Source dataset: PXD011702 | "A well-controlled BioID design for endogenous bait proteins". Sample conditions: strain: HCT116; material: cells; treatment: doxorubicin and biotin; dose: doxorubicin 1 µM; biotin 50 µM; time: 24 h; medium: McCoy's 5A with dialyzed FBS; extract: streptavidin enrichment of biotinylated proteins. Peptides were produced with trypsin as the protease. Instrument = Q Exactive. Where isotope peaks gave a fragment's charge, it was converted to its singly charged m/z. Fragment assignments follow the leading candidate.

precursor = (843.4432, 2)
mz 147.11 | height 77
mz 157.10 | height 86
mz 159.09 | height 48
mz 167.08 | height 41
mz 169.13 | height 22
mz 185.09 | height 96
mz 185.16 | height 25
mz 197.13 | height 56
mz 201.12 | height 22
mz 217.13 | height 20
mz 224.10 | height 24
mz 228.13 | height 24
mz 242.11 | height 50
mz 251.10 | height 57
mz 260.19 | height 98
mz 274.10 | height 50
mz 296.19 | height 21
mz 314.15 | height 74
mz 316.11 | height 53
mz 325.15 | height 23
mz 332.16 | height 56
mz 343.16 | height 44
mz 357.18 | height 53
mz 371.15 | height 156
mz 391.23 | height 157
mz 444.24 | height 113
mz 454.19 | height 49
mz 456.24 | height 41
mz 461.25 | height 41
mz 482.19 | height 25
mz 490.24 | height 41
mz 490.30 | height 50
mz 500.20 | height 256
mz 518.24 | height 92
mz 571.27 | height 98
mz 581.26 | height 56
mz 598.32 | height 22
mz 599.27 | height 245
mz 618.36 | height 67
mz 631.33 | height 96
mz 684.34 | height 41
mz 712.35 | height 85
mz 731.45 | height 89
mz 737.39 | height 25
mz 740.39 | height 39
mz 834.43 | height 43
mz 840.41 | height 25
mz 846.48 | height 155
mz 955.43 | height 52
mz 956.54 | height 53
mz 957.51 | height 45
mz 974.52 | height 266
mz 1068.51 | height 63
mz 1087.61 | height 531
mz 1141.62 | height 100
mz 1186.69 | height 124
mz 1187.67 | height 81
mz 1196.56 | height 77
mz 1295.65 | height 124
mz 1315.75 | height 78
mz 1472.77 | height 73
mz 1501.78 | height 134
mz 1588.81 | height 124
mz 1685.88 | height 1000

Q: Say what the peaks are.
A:
147.11 → y1
157.10 → a2
167.08 → b2-18
185.09 → b2
224.10 → b3-18
228.13 → QV internal
242.11 → b3
260.19 → y2
274.10 → SGE internal
316.11 → GEE internal
343.16 → a4
357.18 → LQD internal
371.15 → b4
391.23 → y3
456.24 → VLQD internal
482.19 → b5-18
490.30 → y4
500.20 → b5
571.27 → a6
581.26 → b6-18
599.27 → b6
618.36 → y5
712.35 → b7
731.45 → y6
834.43 → precursor-18^2
840.41 → b8
846.48 → y7
955.43 → b9
957.51 → y8-17
974.52 → y8
1068.51 → b10
1087.61 → y9
1186.69 → y10
1196.56 → b11
1295.65 → b12
1501.78 → y13
1588.81 → y14

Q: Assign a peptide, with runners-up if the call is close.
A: PSGEEVLQDIQVMLK
Confidence in the match: secure

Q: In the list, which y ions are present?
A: y1, y2, y3, y4, y5, y6, y7, y8, y9, y10, y13 and y14.

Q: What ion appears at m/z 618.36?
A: m/z 618.36 is labelled y5, which refers to the last 5 residues (QVMLK), charge 1+.

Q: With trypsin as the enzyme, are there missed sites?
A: No, none.